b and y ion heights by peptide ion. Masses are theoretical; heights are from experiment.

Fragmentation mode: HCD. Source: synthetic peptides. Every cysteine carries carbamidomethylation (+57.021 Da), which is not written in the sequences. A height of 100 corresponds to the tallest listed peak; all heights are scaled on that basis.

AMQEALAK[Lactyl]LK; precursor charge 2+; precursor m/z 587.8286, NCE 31
1103.613 1 "y9"
1028.544 2 "b9"
972.572 58 "y8"
915.460 2 "b8"
844.514 83 "y7"
715.471 90 "y6"
715.344 1 "b7"
644.434 63 "y5"
644.307 4 "b6"
552.310 3 "y9^2"
531.350 100 "y4"
531.223 7 "b5"
486.790 9 "y8^2"
460.313 55 "y3"
460.186 16 "b4"
458.234 3 "b8^2"
358.239 4 "y6^2"
331.143 28 "b3"
322.721 4 "y5^2"
260.197 40 "y2"
203.085 48 "b2"
147.113 40 "y1"

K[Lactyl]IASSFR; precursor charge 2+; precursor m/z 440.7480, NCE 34
680.373 25 "y6"
567.289 100 "y5"
496.251 13 "y4"
409.219 3 "y3"
385.245 3 "b3"
322.187 2 "y2"
314.207 3 "b2"
175.119 20 "y1"

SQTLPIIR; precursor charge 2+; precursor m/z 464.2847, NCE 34
712.472 93 "y6"
611.424 27 "y5"
498.340 100 "y4"
401.287 4 "y3"
317.146 12 "b3"
306.216 1 "y5^2"
288.203 5 "y2"
249.674 9 "y4^2"
216.098 38 "b2"
175.119 27 "y1"

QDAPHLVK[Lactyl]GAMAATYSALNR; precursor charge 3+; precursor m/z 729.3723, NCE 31
1225.599 14 "y12"
1220.609 2 "b11"
1097.541 24 "y10"
1089.569 39 "b10"
1018.532 11 "b9"
966.500 63 "y9"
961.510 1 "b8"
949.477 22 "b18^2"
895.463 90 "y8"
824.426 95 "y7"
819.438 2 "y15^2"
762.896 6 "y14^2"
761.394 41 "b7"
732.369 1 "b14^2"
723.378 98 "y6"
662.326 17 "b6"
646.327 15 "b12^2"
610.808 11 "b11^2"
560.315 100 "y5"
549.242 18 "b5"
545.288 40 "b10^2"
509.769 66 "b9^2"
481.259 15 "b8^2"
473.283 19 "y4"
402.246 26 "y3"
362.193 8 "y6^2"
315.130 6 "b3"
289.162 6 "y2"
275.124 3 "b5^2"
244.093 9 "b2"
175.119 46 "y1"

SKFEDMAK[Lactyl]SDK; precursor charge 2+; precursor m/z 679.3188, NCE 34
1211.525 2 "b10"
1142.503 100 "y9"
1009.466 3 "b8"
995.435 46 "y8"
866.392 31 "y7"
809.350 3 "b7"
751.365 25 "y6"
738.313 1 "b6"
635.803 8 "y10^2"
620.325 17 "y5"
607.272 5 "b5"
549.288 22 "y4"
492.245 7 "b4"
363.203 15 "b3"
349.172 19 "y3"
262.140 4 "y2"
216.134 46 "b2"
147.113 11 "y1"

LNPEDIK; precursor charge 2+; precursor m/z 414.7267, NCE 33
715.362 11 "y6"
601.319 100 "y5"
569.257 2 "b5"
504.266 15 "y4"
454.230 1 "b4"
375.224 24 "y3"
325.187 2 "b3"
301.163 12 "y5^2"
260.197 60 "y2"
228.134 28 "b2"
147.113 28 "y1"

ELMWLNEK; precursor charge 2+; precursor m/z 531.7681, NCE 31
933.486 2 "y7"
820.402 61 "y6"
689.362 100 "y5"
673.338 3 "b5"
503.282 84 "y4"
410.705 11 "y6^2"
390.198 61 "y3"
345.184 11 "y5^2"
276.155 18 "y2"
243.134 39 "b2"
147.113 18 "y1"

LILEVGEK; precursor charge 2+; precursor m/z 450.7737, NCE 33
787.456 18 "y7"
674.372 100 "y6"
561.288 21 "y5"
432.245 54 "y4"
333.177 35 "y3"
276.155 8 "y2"
227.175 19 "b2"
147.113 17 "y1"

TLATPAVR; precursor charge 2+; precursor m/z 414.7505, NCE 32
727.446 1 "y7"
654.382 1 "b7"
614.362 100 "y6"
543.325 20 "y5"
442.277 32 "y4"
387.224 3 "b4"
345.224 1 "y3"
286.176 9 "b3"
272.166 3 "y5^2"
221.642 6 "y4^2"
215.139 38 "b2"
175.119 13 "y1"

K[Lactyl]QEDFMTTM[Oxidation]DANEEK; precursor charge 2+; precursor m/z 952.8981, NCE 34
1576.614 35 "y13"
1185.476 38 "y10"
1054.436 36 "y9"
705.305 24 "y6"
590.278 33 "y5"
573.251 29 "b4"
329.182 100 "b2"
147.113 38 "y1"

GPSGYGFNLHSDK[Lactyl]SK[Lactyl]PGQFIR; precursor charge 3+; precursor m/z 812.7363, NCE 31
1543.786 1 "y12"
1519.681 1 "b14"
1406.727 9 "y11"
1204.668 8 "y9"
1141.564 19 "y19^2"
1098.048 1 "y18^2"
1075.003 1 "b19^2"
1069.537 9 "y17^2"
1030.474 1 "b10"
1004.552 19 "y8"
1001.469 3 "b18^2"
988.005 28 "y16^2"
959.495 6 "y15^2"
917.520 5 "y7"
893.415 1 "b9"
885.960 3 "y14^2"
860.402 8 "b15^2"
828.939 7 "y13^2"
780.331 3 "b8"
772.397 9 "y12^2"
760.344 5 "b14^2"
717.404 100 "y6"
620.352 8 "y5"
616.770 3 "b12^2"
602.838 2 "y9^2"
563.330 3 "y4"
515.741 6 "b10^2"
462.198 12 "b5"
435.271 10 "y3"
359.206 22 "y6^2"
299.135 11 "b4"
288.203 12 "y2"
242.114 24 "b3"
175.119 66 "y1"
155.081 45 "b2"

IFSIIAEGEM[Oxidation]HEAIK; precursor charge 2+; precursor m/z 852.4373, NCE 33
1444.678 24 "b13"
1443.715 9 "y13"
1244.598 35 "b11"
1243.599 43 "y11"
1130.515 89 "y10"
1059.478 30 "y9"
930.435 37 "y8"
831.461 14 "b8"
795.895 11 "y14^2"
744.371 8 "y6"
622.303 11 "y11^2"
597.336 23 "y5"
565.761 8 "y10^2"
461.276 38 "b4"
460.277 41 "y4"
348.192 100 "b3"
331.234 13 "y3"
261.160 61 "b2"
260.197 11 "y2"
147.113 43 "y1"

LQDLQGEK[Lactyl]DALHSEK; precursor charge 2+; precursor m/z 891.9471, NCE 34
1541.744 30 "y13"
1426.717 14 "y12"
1313.633 19 "y11"
1185.575 86 "y10"
1128.553 10 "y9"
999.511 29 "y8"
799.394 19 "y7"
771.376 7 "y13^2"
684.367 25 "y6"
613.330 9 "y5"
598.320 7 "b5"
500.246 45 "y4"
470.261 9 "b4"
363.187 24 "y3"
357.177 100 "b3"
242.150 46 "b2"
147.113 5 "y1"